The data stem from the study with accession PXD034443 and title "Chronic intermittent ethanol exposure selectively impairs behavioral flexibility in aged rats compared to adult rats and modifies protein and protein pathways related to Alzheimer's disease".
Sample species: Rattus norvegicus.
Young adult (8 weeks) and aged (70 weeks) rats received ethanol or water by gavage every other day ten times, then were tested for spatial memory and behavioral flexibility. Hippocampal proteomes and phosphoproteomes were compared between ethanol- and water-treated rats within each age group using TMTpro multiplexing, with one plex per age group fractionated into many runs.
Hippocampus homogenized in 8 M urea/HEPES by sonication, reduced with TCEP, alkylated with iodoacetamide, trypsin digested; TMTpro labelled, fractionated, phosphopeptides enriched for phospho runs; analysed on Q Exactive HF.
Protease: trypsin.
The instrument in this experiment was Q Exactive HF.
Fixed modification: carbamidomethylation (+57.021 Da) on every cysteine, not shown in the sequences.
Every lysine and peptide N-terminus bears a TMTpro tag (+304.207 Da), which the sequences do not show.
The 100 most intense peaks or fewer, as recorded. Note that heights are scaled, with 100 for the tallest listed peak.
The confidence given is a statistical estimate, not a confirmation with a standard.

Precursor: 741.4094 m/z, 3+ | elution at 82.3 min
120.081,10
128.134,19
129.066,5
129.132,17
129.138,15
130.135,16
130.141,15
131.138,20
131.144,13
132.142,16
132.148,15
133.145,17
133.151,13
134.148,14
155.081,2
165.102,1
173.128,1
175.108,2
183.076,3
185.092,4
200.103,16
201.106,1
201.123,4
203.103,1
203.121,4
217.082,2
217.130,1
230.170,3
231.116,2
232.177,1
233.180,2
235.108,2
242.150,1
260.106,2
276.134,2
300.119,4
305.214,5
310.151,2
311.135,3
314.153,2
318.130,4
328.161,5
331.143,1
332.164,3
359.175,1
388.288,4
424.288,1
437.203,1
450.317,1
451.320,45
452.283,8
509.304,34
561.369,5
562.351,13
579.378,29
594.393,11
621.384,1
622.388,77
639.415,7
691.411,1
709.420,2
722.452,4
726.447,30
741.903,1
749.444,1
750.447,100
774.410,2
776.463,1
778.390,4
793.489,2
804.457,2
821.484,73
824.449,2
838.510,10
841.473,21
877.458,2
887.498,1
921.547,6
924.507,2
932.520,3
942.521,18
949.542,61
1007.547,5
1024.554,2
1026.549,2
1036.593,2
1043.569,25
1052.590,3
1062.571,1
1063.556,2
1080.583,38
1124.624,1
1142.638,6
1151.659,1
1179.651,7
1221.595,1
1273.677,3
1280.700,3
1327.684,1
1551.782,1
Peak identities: 120.08 -> F immonium, 128.13 -> reporter ion, 129.13 -> reporter ion, 129.14 -> reporter ion, 130.14 -> reporter ion, 130.14 -> reporter ion, 131.14 -> reporter ion, 131.14 -> reporter ion, 132.14 -> reporter ion, 132.15 -> reporter ion, 133.15 -> reporter ion, 133.15 -> reporter ion, 134.15 -> reporter ion, 173.13 -> int VT-CO, 175.11 -> int TT-CO, 185.09 -> int TT-H2O, 200.10 -> int QA, 201.11 -> int QA isotope, 201.12 -> int VT, 203.10 -> int TT, 203.12 -> int MV-CO, 217.08 -> int TD, 231.12 -> int MV, 242.15 -> int IQ, 260.11 -> int QM, 276.13 -> int FQ, 300.12 -> int TTD-H2O, 305.21 -> intact tag, 314.15 -> int MVT-H2O, 318.13 -> int TTD, 328.16 -> int QAQ, 331.14 -> int AQM, 332.16 -> int MVT, 359.18 -> int QMV, 424.29 -> a1, 451.32 -> y1, 452.28 -> b1, 509.30 -> b2, 561.37 -> y2-H2O, 562.35 -> y2-NH3, 579.38 -> y2, 594.39 -> a3, 622.39 -> b3, 709.42 -> y3-NH3, 722.45 -> a4, 726.45 -> y3, 750.45 -> b4, 793.49 -> a5, 804.46 -> b5-NH3, 821.48 -> b5, 824.45 -> y4-NH3, 841.47 -> y4, 877.46 -> y13-NH3^2, 921.55 -> a6, 924.51 -> y5-H2O, 932.52 -> b6-NH3, 942.52 -> y5, 949.54 -> b6, 1026.55 -> y6-NH3, 1043.57 -> y6, 1052.59 -> a7, 1062.57 -> b7-H2O, 1063.56 -> b7-NH3, 1080.58 -> b7, 1124.62 -> y7-H2O, 1142.64 -> y7, 1151.66 -> a8, 1179.65 -> b8, 1273.68 -> y8, 1280.70 -> b9
Potential peptides:
  FGIQAQMVTTDFQK	99%
Formula: C88[13C]14H162N20[15N]4O28S
Monoisotopic mass: 2221.2062 Da
Precursor error: +0.1 ppm
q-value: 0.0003
Neutral mass: 2221.206 Da
Residues whose order the peaks leave open: none
Likely interfering peptide: DTAEGVSQELISAGLVDGR (3+, m/z 741.06): 774.41 -> y8, 778.39 -> b5, 887.50 -> y9, 1221.60 -> b9